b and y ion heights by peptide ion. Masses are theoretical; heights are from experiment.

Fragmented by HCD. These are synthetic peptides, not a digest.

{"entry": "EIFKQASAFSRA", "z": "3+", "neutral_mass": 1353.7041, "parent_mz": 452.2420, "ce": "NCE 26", "mass": [240.6319,243.1339,246.1561,319.6665,333.1881,480.2565,483.2618,551.2936,556.7960,613.3380,633.3355,638.3256,646.3559,709.3628,717.3930,837.4213], "height": [14,5,2,2,41,100,18,69,34,2,2,38,1,12,2,15], "ion": ["y_4^2+","b_2","y_2","y_6^2+","y_3","y_4","y_9^2+","y_5","y_10^2+","y_11^2+","b_11^2+","y_6","b_5","y_7","b_6","y_8"]}

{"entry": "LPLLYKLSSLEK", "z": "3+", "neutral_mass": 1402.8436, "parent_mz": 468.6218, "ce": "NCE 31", "mass": [147.1128,211.1441,276.1554,324.2282,338.6974,364.7389,389.2395,402.7449,437.3122,476.2715,484.2766,540.8186,563.3035,597.3607,600.3755,645.8870,676.3876,728.4705,804.4825,967.5459,1015.6187,1080.6299,1193.7140], "height": [30,100,17,55,3,10,8,16,5,22,35,63,85,77,2,95,82,7,51,68,4,39,5], "ion": ["y_1","b_2","y_2","b_3","y_6^2+","b_6^2+","y_3","y_7^2+","b_4","y_4","y_8^2+","y_9^2+","y_5","y_10^2+","b_5","y_11^2+","y_6","b_6","y_7","y_8","b_9","y_9","y_10"]}

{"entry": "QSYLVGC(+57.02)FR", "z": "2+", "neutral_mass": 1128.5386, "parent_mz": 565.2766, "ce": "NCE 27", "mass": [175.1190,216.0979,322.1874,376.1996,379.1612,482.2180,492.2453,539.2395,638.3079,751.3920,914.4553,1001.4873], "height": [3,10,3,1,10,4,4,100,63,27,28,7], "ion": ["y_1","b_2","y_2","y_6^2+","b_3","y_3","b_4","y_4","y_5","y_6","y_7","y_8"]}

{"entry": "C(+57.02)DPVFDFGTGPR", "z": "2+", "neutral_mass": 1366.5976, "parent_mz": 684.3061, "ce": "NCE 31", "mass": [175.1190,272.1717,276.0649,329.1932,373.1176,430.2408,472.1860,487.2623,546.7773,619.2545,634.3307,749.3577,896.4261,995.4945,1092.5472,1207.5742], "height": [2,3,33,5,15,3,7,14,30,3,39,37,100,22,80,2], "ion": ["y_1","y_2","b_2","y_3","b_3","y_4","b_4","y_5","y_10^2+","b_5","y_6","y_7","y_8","y_9","y_10","y_11"]}

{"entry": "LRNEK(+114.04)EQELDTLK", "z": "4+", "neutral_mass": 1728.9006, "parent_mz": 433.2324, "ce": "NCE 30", "mass": [147.1128,238.6394,252.4768,257.1426,260.1969,270.1924,295.1814,338.1772,361.2445,378.2116,384.2354,442.7329,476.2715,506.7621,513.2780,571.2834,589.3555,685.3389,718.3981,755.4158,884.4584], "height": [44,2,2,3,26,9,2,2,33,8,9,12,100,18,25,16,32,3,10,9,7], "ion": ["y_1","y_4^2+","b_5^3+","b_4^2+","y_2","b_2","y_5^2+","b_7^3+","y_3","b_5^2+","b_3","b_6^2+","y_4","b_7^2+","b_4","b_8^2+","y_5","b_10^2+","y_6","b_5","b_6"]}

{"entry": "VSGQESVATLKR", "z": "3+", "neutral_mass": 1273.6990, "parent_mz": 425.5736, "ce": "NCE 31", "mass": [175.1190,187.1077,259.1765,294.6950,303.2139,344.2292,372.1878,387.7452,416.2980,452.2665,501.2303,516.2958,517.3456,544.8066,588.3226,588.3828,687.4512,774.4832,903.5258], "height": [26,34,4,9,15,5,3,14,19,21,3,12,48,51,56,84,50,100,82], "ion": ["y_1","b_2","y_4^2+","y_5^2+","y_2","y_6^2+","b_4","y_7^2+","y_3","y_8^2+","b_5","y_9^2+","y_4","y_10^2+","y_11^2+","y_5","y_6","y_7","y_8"]}